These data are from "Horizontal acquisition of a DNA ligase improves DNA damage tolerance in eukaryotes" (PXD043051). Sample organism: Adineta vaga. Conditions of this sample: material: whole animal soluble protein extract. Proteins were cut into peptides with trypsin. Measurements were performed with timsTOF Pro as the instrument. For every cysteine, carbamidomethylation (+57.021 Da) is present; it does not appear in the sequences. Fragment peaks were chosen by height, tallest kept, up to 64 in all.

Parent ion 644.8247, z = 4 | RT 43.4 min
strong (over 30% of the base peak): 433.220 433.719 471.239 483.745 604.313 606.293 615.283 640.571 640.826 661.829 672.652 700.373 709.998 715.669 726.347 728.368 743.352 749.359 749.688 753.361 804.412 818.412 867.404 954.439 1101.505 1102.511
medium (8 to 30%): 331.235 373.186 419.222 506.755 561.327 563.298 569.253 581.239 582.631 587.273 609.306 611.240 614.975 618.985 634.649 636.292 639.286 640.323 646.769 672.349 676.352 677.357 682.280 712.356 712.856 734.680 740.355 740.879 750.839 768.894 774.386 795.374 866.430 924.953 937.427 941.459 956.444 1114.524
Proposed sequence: TRDNQIHTLQDEIAHQDETIAK, 99%
Molecular formula: C107H174N34O40; Mass error: +2.7 ppm; Explained intensity: 53%; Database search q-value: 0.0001
Fragment ions: 331.235 = y3 | 373.186 = b3 | 433.220 = b7(2+) | 433.719 = b7(2+)+i | 471.239 = y8(2+) | 483.745 = b8(2+) | 506.755 = y9(2+) | 561.327 = y5 | 563.298 = y10(2+) | 604.313 = b10(2+) | 615.283 = b5 | 640.323 = p-18(4+) | 640.571 = p-17(4+) | 640.826 = p-17(4+)+i | 661.829 = b11(2+) | 672.652 = b17(3+) | 676.352 = y6 | 700.373 = a6 | 715.669 = b18(3+) | 726.347 = b12(2+) | 728.368 = b6 | 740.355 = y13-18(2+) | 749.359 = y13(2+) | 774.386 = b13-17(2+) | 804.412 = y7 | 818.412 = b14(2+) | 924.953 = y16(2+) | 941.459 = y8 | 1114.524 = b19-18(2+)
Probable second peptide in the scan: TSFSNFGEICK (2+, m/z 645.30): 606.293 = y5 | 753.361 = y6 | 867.404 = y7 | 954.439 = y8 | 1101.505 = y9